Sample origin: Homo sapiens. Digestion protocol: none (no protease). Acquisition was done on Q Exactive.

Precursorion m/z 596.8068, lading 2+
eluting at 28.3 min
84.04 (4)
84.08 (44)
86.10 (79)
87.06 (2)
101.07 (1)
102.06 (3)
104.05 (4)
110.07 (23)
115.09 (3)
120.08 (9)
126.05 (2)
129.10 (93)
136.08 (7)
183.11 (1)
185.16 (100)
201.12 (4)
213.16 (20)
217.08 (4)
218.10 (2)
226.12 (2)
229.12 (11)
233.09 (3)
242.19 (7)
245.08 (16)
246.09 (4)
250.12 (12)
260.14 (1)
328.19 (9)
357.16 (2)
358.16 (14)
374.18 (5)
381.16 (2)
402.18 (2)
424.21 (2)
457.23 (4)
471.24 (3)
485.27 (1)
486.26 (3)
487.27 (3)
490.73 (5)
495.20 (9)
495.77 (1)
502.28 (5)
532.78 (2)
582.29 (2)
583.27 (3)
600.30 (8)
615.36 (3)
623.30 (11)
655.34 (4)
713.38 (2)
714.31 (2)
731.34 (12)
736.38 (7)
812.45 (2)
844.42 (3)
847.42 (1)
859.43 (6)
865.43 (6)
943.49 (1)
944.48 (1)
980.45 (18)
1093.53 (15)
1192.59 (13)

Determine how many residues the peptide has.
The peptide has 10 residues.

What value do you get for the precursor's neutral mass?
The calculation (m/z − 1.00728) × 2 returns 1191.599 Da.

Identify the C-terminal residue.
C (cysteine).

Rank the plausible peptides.
VLDELKNMKC (0.99)

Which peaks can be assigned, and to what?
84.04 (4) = imm E-H2O
84.08 (44) = imm K-NH3
86.10 (79) = imm L/I
87.06 (2) = imm N
101.07 (1) = unknown
102.06 (3) = imm E
104.05 (4) = imm M
110.07 (23) = unknown
115.09 (3) = unknown
120.08 (9) = unknown
126.05 (2) = unknown
129.10 (93) = unknown
136.08 (7) = unknown
183.11 (1) = unknown
185.16 (100) = a2
201.12 (4) = internal LD-CO
213.16 (20) = b2
217.08 (4) = internal DE-CO
218.10 (2) = internal NM-CO
226.12 (2) = unknown
229.12 (11) = internal LD
233.09 (3) = y2-NH3
242.19 (7) = internal LK
245.08 (16) = internal DE
246.09 (4) = internal NM
250.12 (12) = y2
260.14 (1) = internal MK
328.19 (9) = b3
357.16 (2) = unknown
358.16 (14) = internal LDE
374.18 (5) = internal KNM
381.16 (2) = y3
402.18 (2) = unknown
424.21 (2) = y7-H2O 2+
457.23 (4) = b4
471.24 (3) = internal LDEL
485.27 (1) = unknown
486.26 (3) = internal DELK
487.27 (3) = internal LKNM
490.73 (5) = y8 2+
495.20 (9) = y4
495.77 (1) = unknown
502.28 (5) = internal KNMK
532.78 (2) = unknown
582.29 (2) = unknown
583.27 (3) = unknown
600.30 (8) = unknown
615.36 (3) = unknown
623.30 (11) = y5
655.34 (4) = unknown
713.38 (2) = unknown
714.31 (2) = unknown
731.34 (12) = unknown
736.38 (7) = y6
812.45 (2) = b7
844.42 (3) = unknown
847.42 (1) = y7-H2O
859.43 (6) = unknown
865.43 (6) = y7
943.49 (1) = b8
944.48 (1) = unknown
980.45 (18) = y8
1093.53 (15) = y9
1192.59 (13) = unknown